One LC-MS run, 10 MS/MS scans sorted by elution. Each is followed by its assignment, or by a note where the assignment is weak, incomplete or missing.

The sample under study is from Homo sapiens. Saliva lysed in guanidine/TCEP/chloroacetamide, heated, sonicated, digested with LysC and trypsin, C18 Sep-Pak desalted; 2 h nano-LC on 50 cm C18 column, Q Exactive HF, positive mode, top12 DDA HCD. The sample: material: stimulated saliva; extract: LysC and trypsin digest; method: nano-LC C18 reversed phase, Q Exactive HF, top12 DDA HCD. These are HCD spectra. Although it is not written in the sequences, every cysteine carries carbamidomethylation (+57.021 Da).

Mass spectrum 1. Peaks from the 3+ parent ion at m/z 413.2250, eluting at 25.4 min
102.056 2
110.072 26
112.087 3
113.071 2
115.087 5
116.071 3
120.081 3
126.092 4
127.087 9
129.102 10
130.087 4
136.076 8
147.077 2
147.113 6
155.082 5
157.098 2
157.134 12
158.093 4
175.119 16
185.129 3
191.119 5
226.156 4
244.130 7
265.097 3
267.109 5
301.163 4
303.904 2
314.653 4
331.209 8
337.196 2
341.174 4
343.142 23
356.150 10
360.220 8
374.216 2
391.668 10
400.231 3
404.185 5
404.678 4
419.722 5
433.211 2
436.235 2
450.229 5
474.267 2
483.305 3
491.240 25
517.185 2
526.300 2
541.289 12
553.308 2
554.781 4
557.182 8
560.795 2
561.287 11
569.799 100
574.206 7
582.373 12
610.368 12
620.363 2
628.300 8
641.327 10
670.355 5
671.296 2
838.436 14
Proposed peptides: {"VGSRPIHCGVR": "very high"}
Mass error: +1.8 ppm; Matched intensity: 59%; Measured neutral mass: 1236.653 Da
Annotated peaks: 110.072 (Imm-H) | 112.087 (Imm-R-NH3) | 129.102 (a2) | 157.098 (b2) | 158.093 (y1-NH3) | 175.119 (y1) | 244.130 (b3) | 301.163 (int(GSR)) | 314.653 (y5^2) | 331.209 (y3) | 374.216 (b7^2) | 400.231 (b4) | 419.722 (y7^2) | 491.240 (y4) | 541.289 (y9^2) | 560.795 (y10-H2O^2) | 561.287 (y10-NH3^2) | 569.799 (y10^2) | 582.373 (a6) | 610.368 (b6) | 628.300 (y5) | 838.436 (y7)

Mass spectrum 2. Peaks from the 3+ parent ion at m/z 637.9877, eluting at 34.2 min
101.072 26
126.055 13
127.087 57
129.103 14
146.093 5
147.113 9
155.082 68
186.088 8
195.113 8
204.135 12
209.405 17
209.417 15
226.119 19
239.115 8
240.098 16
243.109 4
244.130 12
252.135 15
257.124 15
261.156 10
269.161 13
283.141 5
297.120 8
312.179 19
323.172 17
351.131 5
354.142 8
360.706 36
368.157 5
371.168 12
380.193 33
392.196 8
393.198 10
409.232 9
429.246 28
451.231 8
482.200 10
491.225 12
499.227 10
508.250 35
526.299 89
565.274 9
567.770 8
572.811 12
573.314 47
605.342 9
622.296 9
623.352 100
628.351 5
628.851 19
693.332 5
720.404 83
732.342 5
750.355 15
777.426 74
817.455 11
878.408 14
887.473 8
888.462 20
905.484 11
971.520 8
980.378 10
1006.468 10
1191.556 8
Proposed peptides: {"GPPQQGGQQQQGPPPPQGK isolated at M+1": "high"}
Matched intensity: 74%; Measured neutral mass: 1910.941 Da (M+1 peak)
Annotated peaks: 101.072 (Imm-Q) | 127.087 (a2) | 129.103 (y1-H2O) | 147.113 (y1) | 155.082 (b2) | 186.088 (int(QG)) | 195.113 (int(PP)) | 204.135 (y2) | 226.119 (int(PQ)) | 243.109 (int(QGG)) | 252.135 (b3) | 257.124 (int(QQ)) | 283.141 (int(QGP)) | 312.179 (y6^2) | 323.172 (int(PPQ)) | 360.706 (y7^2) | 371.168 (int(QQGG)) | 380.193 (b4) | 429.246 (y4) | 451.231 (int(PPQQ)) | 491.225 (b5-NH3) | 508.250 (b5) | 526.299 (y5) | 565.274 (b6) | 622.296 (b7) | 623.352 (y6) | 720.404 (y7) | 732.342 (b8-H2O) | 750.355 (b8) | 777.426 (y8) | 878.408 (b9) | 888.462 (y9-NH3) | 905.484 (y9) | 1006.468 (b10) | 1191.556 (b12)

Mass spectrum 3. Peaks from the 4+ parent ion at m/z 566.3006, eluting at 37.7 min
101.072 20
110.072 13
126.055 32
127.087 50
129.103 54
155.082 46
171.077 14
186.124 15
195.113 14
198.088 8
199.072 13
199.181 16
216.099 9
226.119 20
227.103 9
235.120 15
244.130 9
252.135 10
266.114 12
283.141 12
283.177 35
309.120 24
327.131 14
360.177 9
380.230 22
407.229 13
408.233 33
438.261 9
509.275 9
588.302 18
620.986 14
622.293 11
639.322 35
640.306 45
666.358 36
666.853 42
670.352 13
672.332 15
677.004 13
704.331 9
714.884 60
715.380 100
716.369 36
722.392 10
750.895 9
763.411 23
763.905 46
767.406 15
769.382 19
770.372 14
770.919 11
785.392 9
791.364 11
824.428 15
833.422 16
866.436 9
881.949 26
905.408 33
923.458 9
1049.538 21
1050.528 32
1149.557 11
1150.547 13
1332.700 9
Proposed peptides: {"GGNKPQGPPPPGKPQGPPPQGGSK isolated at M+1": "moderate", "GGNKPQGPPPPGKPQ(deam)GPPPQGGSK": "very low", "GGN(deam)KPQGPPPPGKPQGPPPQGGSK": "very low", "GGNKPQ(deam)GPPPPGKPQGPPPQGGSK": "very low"}
Measured neutral mass: 2261.173 Da (M+1 peak)
Annotated peaks under the best match: 101.072 (Imm-Q) | 129.103 (y1-H2O) | 252.135 (int(GPP)) | 283.141 (b6-NH3^2) | 283.177 (int(PGK)) | 360.177 (b8-NH3^2) | 380.230 (int(PPGK)) | 509.275 (y16^3) | 622.293 (b7-NH3) | 639.322 (b7) | 666.358 (y14^2) | 670.352 (y7) | 714.884 (y15^2) | 715.380 (y15^2 M+1) | 763.411 (y16^2) | 767.406 (y8) | 824.428 (y9) | 833.422 (b9) | 1049.538 (y11)

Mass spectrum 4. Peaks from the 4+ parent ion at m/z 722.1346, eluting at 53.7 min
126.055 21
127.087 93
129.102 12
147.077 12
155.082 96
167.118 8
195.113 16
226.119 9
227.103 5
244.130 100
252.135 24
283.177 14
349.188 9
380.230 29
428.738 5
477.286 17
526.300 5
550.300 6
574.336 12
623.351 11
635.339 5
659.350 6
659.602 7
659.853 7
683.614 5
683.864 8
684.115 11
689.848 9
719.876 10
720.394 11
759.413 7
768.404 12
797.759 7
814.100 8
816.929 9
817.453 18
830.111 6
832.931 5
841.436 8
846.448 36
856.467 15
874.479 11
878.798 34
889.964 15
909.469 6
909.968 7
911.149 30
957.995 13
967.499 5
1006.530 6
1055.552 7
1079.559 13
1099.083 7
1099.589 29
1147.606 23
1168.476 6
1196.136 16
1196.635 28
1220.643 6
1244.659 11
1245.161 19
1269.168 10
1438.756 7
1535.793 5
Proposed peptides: {"GPPPPGQPKN(deam)GGQPPPGQPKGPPPPPGQPK": "low", "GPPPPGQPKNGGQ(deam)PPPGQPKGPPPPPGQPK": "very low", "GPPPPGQPKNGGQPPPGQ(deam)PKGPPPPPGQPK": "very low"}
These differ only in where the modification sits.
Measured neutral mass: 2884.509 Da
Annotated peaks under the best match: 127.087 (a2) | 129.102 (y1-H2O) | 155.082 (b2) | 167.118 (int(PP-CO)) | 195.113 (int(PP)) | 226.119 (int(QP)) | 244.130 (int(KN(deam))) | 252.135 (b3) | 283.177 (int(PKG)) | 349.188 (b4) | 380.230 (int(PKGP)) | 428.738 (b9^2) | 477.286 (int(PKGPP)) | 526.300 (y5) | 574.336 (int(PKGPPP)) | 623.351 (y6) | 659.350 (y27^4) | 659.602 (y27^4 M+1) | 659.853 (y27^4 M+2) | 683.614 (y28^4) | 683.864 (y28^4 M+1) | 684.115 (y28^4 M+2) | 814.100 (y25^3) | 817.453 (y8) | 846.448 (y26^3) | 856.467 (b9) | 878.798 (y27^3) | 911.149 (y28^3) | 957.995 (b20^2) | 1220.643 (y25^2) | 1269.168 (y26^2)

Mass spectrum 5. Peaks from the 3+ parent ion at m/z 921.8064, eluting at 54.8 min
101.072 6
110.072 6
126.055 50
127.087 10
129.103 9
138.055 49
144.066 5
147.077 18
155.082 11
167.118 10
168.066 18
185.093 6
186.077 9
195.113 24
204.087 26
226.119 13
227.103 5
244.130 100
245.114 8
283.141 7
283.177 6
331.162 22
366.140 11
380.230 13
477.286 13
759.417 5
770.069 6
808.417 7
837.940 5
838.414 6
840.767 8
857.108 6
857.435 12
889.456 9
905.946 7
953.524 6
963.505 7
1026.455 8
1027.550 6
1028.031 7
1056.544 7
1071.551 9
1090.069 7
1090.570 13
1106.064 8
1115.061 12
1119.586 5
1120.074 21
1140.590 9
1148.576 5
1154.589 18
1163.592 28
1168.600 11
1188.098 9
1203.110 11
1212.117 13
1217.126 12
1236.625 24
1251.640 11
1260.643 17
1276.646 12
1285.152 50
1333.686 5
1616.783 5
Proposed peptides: {"PPPPPGKPQGPPPQGGRPQ(deam)GPPQGQSPQ": "low", "PPPPPGKPQGPPPQ(deam)GGRPQGPPQGQSPQ": "very low"}
These differ only in where the modification sits.
Measured neutral mass: 2762.397 Da
Annotated peaks under the best match: 101.072 (Imm-Q) | 127.087 (int(PG-CO)) | 147.077 (y1) | 155.082 (int(PG)) | 167.118 (a2) | 185.093 (int(SP)) | 195.113 (b2) | 226.119 (y2-H2O) | 227.103 (y2-NH3) | 244.130 (y2) | 283.141 (int(PQG)) | 283.177 (int(PGK)) | 331.162 (y3) | 380.230 (int(PPGK)) | 477.286 (int(PPPGK)) | 838.414 (y8) | 857.108 (y26^3) | 857.435 (y26^3 M+1) | 889.456 (y27^3) | 905.946 (y18^2) | 953.524 (b10) | 963.505 (b20^2) | 1188.098 (y24^2) | 1217.126 (b25^2) | 1236.625 (y25^2) | 1251.640 (b26-H2O^2) | 1260.643 (b26^2) | 1276.646 (y26-NH3^2) | 1285.152 (y26^2) | 1333.686 (y27^2) | 1616.783 (y16)

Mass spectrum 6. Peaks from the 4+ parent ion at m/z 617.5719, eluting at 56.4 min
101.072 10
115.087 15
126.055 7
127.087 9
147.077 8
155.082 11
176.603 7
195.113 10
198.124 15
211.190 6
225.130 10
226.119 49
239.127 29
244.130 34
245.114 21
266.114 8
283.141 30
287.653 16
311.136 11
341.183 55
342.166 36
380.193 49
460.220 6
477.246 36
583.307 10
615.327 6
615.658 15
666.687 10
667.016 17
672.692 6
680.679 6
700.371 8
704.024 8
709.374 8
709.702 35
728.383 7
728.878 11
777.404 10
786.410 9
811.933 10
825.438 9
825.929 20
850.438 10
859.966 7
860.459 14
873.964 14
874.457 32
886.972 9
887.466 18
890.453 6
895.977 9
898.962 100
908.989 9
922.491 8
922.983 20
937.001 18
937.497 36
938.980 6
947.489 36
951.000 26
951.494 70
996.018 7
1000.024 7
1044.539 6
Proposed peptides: {"PQGPPPPPQGGRPPRPAQ(deam)GQQPPQ": "low", "PQGPPPPPQGGRPPRPAQGQ(deam)QPPQ": "very low", "PQGPPPPPQGGRPPRPAQGQQ(deam)PPQ": "very low"}
These differ only in where the modification sits.
Measured neutral mass: 2466.258 Da
Annotated peaks under the best match: 101.072 (Imm-Q) | 127.087 (int(GP-CO)) | 147.077 (y1) | 155.082 (int(GP)) | 195.113 (int(PP)) | 198.124 (a2) | 226.119 (b2) | 244.130 (y2) | 266.114 (b3-NH3) | 283.141 (b3) | 341.183 (y3) | 380.193 (b4) | 460.220 (b5-NH3) | 477.246 (b5) | 667.016 (b20^3) | 709.702 (b21^3) | 786.410 (y15^2) | 850.438 (y16^2) | 890.453 (y17-NH3^2) | 898.962 (y17^2) | 938.980 (y18-NH3^2) | 947.489 (y18^2) | 996.018 (y19^2) | 1000.024 (b20^2) | 1044.539 (y20^2)

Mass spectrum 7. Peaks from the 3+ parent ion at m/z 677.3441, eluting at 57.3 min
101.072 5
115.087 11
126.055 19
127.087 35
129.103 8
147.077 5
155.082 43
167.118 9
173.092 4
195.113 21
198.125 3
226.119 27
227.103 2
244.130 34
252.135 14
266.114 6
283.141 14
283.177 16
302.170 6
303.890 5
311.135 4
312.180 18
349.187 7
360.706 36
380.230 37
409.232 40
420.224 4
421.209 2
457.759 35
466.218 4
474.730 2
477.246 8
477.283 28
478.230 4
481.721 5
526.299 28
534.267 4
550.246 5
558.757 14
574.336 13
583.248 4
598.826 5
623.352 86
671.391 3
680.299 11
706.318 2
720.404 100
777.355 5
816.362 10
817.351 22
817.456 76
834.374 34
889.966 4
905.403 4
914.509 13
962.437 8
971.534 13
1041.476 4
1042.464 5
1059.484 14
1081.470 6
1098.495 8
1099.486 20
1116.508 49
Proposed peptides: {"N(deam)GGQPPPGQPKGPPPPPGQPQ": "low"}
Measured neutral mass: 2029.010 Da
Annotated peaks: 101.072 (Imm-Q) | 147.077 (y1) | 226.119 (y2-H2O) | 227.103 (y2-NH3) | 244.130 (y2) | 598.826 (y12^2) | 706.318 (b8) | 816.362 (b9-H2O) | 817.351 (b9-NH3) | 834.374 (b9)

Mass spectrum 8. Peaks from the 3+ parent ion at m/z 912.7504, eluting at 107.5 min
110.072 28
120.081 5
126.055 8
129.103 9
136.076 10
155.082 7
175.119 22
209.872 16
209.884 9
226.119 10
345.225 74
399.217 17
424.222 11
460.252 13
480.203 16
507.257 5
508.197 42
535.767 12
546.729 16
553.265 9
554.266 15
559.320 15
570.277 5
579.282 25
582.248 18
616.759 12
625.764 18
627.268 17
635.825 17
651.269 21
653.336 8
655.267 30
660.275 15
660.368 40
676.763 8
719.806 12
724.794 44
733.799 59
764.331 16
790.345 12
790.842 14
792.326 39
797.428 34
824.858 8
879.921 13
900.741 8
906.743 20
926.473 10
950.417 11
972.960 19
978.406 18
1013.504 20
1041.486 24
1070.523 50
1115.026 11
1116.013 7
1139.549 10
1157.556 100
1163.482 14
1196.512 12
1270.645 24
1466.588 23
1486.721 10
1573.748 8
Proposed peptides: {"(pyro)-QQMHFHWGGASSEISGSEHTVDGIR": "very high"}
Mass error: +5.4 ppm; Matched intensity: 86%; Measured neutral mass: 2735.229 Da
Annotated peaks: 110.072 (Imm-H) | 120.081 (Imm-F) | 175.119 (y1) | 345.225 (y3) | 399.217 (y7^2) | 460.252 (y4) | 480.203 (a4) | 507.257 (y9^2) | 508.197 (b4) | 535.767 (y10^2) | 546.729 (b9^2) | 559.320 (y5) | 570.277 (y11-H2O^2) | 579.282 (y11^2) | 582.248 (b10^2) | 616.759 (b11-H2O^2) | 625.764 (b11^2) | 627.268 (a5) | 635.825 (y12^2) | 655.267 (b5) | 660.275 (b12-H2O^2) | 660.368 (y6) | 724.794 (b13-H2O^2) | 733.799 (b13^2) | 764.331 (a6) | 790.345 (b14^2) | 790.842 (b14^2 M+1) | 792.326 (b6) | 797.428 (y7) | 824.858 (b15-H2O^2) | 879.921 (y18^2) | 906.743 (prec-H2O^3) | 926.473 (y8) | 950.417 (a7) | 972.960 (y19^2) | 978.406 (b7) | 1013.504 (y9) | 1041.486 (y20^2) | 1070.523 (y10) | 1115.026 (y21^2) | 1139.549 (y11-H2O) | 1157.556 (y11) | 1163.482 (b10) | 1196.512 (b22^2) | 1270.645 (y12) | 1466.588 (b13) | 1486.721 (y14) | 1573.748 (y15)

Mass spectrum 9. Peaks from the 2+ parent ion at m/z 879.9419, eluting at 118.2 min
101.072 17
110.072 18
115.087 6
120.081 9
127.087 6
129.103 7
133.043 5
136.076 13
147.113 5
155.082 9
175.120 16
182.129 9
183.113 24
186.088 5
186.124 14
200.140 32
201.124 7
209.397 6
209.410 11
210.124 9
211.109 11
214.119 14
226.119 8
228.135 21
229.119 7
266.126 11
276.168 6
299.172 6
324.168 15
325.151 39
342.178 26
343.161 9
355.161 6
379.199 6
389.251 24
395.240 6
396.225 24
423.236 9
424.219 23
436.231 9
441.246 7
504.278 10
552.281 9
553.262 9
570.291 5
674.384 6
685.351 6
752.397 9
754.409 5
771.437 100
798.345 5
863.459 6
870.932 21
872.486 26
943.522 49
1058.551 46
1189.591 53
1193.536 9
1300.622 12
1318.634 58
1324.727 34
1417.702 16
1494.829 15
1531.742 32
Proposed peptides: {"QVNVEMDATPGIDLTR": "very high"}
Mass error: +4.2 ppm; Matched intensity: 74%; Measured neutral mass: 1757.869 Da
Annotated peaks: 101.072 (a1) | 127.087 (int(PG-CO)) | 155.082 (int(PG)) | 175.120 (y1) | 186.124 (int(VN-CO)) | 200.140 (a2) | 201.124 (int(VE-CO)) | 210.124 (b2-H2O) | 211.109 (b2-NH3) | 214.119 (int(VN)) | 228.135 (b2) | 229.119 (int(VE)) | 276.168 (y2) | 324.168 (b3-H2O) | 325.151 (b3-NH3) | 342.178 (b3) | 343.161 (int(NVE)) | 389.251 (y3) | 423.236 (b4-H2O) | 424.219 (b4-NH3) | 441.246 (b4) | 504.278 (y4) | 552.281 (b5-H2O) | 553.262 (b5-NH3) | 570.291 (b5) | 674.384 (y6) | 754.409 (y7-NH3) | 771.437 (y7) | 798.345 (b7-H2O) | 870.932 (prec-H2O^2) | 872.486 (y8) | 943.522 (y9) | 1058.551 (y10) | 1189.591 (y11) | 1300.622 (y12-H2O) | 1318.634 (y12) | 1417.702 (y13) | 1531.742 (y14)

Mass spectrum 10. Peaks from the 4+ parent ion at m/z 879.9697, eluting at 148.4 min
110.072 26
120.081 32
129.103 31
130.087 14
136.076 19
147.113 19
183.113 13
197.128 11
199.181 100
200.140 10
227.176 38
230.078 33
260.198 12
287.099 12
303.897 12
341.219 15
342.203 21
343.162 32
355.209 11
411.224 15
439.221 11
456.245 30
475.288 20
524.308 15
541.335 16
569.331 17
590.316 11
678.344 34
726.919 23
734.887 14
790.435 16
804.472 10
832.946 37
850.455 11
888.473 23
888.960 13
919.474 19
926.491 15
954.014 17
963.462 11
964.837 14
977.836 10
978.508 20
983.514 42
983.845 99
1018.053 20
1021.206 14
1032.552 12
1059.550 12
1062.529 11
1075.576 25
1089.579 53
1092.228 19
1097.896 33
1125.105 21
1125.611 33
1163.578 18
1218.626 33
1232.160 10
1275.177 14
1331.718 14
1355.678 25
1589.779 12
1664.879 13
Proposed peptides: {"LLDNLGNDLSNVVDKLEPVLHEGLETVDNTLK": "very high"}
Mass error: +3.9 ppm; Matched intensity: 74%; Measured neutral mass: 3515.850 Da
Annotated peaks: 110.072 (Imm-H) | 129.103 (y1-H2O) | 130.087 (y1-NH3) | 147.113 (y1) | 197.128 (int(PV)) | 199.181 (a2) | 227.176 (b2) | 230.078 (int(DN)) | 260.198 (y2) | 287.099 (int(GND)) | 342.203 (b3) | 343.162 (int(LDN)) | 439.221 (b4-NH3) | 456.245 (b4) | 475.288 (y4) | 541.335 (a5) | 569.331 (b5) | 590.316 (y5) | 678.344 (y12^2) | 734.887 (y13^2) | 790.435 (y7) | 832.946 (y15^2) | 850.455 (y23^3) | 888.960 (y16-NH3^2) | 919.474 (y8) | 926.491 (y25^3) | 954.014 (y17^2) | 983.514 (y27^3) | 983.845 (y27^3 M+1) | 1018.053 (y18^2) | 1021.206 (y28^3) | 1032.552 (y9) | 1075.576 (y19^2) | 1089.579 (y10) | 1125.105 (y20^2) | 1125.611 (y20^2 M+1) | 1218.626 (y11) | 1275.177 (y23^2) | 1331.718 (y24^2) | 1355.678 (y12) | 1664.879 (y15)